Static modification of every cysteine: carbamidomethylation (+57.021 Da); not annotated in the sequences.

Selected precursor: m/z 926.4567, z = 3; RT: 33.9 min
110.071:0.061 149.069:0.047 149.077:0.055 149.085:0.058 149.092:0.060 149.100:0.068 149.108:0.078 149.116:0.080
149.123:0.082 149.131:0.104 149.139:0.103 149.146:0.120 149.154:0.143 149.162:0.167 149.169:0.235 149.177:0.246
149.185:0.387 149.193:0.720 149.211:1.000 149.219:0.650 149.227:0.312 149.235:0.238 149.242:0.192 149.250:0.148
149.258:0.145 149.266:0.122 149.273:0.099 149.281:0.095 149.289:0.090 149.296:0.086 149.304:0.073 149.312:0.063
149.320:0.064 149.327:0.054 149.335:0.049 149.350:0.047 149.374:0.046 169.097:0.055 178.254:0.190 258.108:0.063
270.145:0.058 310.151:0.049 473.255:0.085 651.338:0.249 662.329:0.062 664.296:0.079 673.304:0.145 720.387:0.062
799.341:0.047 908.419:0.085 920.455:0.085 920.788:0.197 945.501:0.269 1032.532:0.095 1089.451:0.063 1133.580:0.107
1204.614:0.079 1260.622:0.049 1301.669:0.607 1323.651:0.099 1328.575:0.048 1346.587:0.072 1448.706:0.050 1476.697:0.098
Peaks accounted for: 1301.669 y13, 945.501 y9, 651.338 y13++, 920.788 parent-NH3+++, 1133.580 y11, 1476.697 b15, 1032.532 y10, 920.455 parent-H2O+++, 473.255 y9++, 1204.614 y12, 1346.587 b14-NH3, 258.108 b2, 1089.451 b11-NH3, 720.387 y7, 270.145 int(PAT), 1448.706 a15, 1260.622 y26++
Sequences that fit:
#1 QEGPATQVDSAVGTLPATSPQSTSVQAK and a sodium ion in place of a proton (+21.982 Da), position not fixed by the fragments (about even, 40%)

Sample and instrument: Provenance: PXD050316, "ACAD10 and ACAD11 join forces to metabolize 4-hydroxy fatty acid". The sample was obtained from Homo sapiens. Experimental condition: material: cell lysate affinity pull-down; extract: anti-HA pull-down. Proteins were proteolysed with trypsin. The spectra come from Orbitrap Fusion Lumos, and fragmentation was by HCD.